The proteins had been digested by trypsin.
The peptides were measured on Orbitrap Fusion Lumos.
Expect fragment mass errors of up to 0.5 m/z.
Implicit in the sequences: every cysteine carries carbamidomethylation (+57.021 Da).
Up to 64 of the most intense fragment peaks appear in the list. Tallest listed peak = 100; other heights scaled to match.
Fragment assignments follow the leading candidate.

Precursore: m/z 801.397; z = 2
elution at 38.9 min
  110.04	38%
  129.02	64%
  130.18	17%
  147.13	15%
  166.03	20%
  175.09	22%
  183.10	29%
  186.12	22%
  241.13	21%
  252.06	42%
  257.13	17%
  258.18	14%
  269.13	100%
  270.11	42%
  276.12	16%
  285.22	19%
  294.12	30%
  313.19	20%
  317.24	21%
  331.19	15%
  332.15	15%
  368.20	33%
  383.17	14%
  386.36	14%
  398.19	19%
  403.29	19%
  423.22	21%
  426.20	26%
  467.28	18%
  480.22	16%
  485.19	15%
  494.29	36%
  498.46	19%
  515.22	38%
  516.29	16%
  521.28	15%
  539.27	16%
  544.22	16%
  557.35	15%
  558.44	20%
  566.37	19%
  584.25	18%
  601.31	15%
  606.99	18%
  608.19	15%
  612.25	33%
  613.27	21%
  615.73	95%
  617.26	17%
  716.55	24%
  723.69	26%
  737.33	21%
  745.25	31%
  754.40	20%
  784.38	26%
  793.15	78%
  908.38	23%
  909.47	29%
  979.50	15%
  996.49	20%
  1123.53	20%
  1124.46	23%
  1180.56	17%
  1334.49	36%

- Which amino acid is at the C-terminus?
  R = arginine.

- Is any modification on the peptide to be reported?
  No modification to report.

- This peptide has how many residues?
  A total of 16 residues.

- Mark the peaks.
  110.04 is imm(H) | 175.09 is y1+ | 241.13 is a2+ | 269.13 is b2+ | 515.22 is y5+ | 516.29 is y5+ M+1 | 544.22 is b11++ | 566.37 is b5+ | 612.25 is y6+ | 908.38 is y9+ | 979.50 is y10+ | 1123.53 is y12+

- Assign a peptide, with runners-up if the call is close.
  MHPISGAPAQPPGEGR
P(correct): 99%

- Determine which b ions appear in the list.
  b2, b5 and b11.

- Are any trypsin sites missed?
  Zero missed sites.

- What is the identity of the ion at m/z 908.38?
  It is y9+ at m/z 908.38: the last 9 residues (PAQPPGEGR), charge 1+.